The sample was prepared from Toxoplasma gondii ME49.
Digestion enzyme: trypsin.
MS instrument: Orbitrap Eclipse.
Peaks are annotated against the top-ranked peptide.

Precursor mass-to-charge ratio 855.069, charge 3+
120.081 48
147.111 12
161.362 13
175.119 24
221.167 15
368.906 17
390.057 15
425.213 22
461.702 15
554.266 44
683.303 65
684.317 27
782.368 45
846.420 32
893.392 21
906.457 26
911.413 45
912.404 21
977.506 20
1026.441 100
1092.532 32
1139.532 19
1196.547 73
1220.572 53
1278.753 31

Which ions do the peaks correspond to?
immonium F 120.081, y1 175.119, y3 425.213, y4 554.266, y5 683.303, b12++ 684.317, y6 782.368, y7-H2O 893.392, b8 906.457, y7 911.413, b9 977.506, y8 1026.441, b10 1092.532, y9 1139.532, y10 1196.547, b11 1220.572

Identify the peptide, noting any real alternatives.
KGTLFETEADQFGLDEVEESYR
Confidence: 0.99

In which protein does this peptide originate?
Sas10 C-terminal domain-containing protein (TGME49_316900, S8EQE2), residues 41 to 62.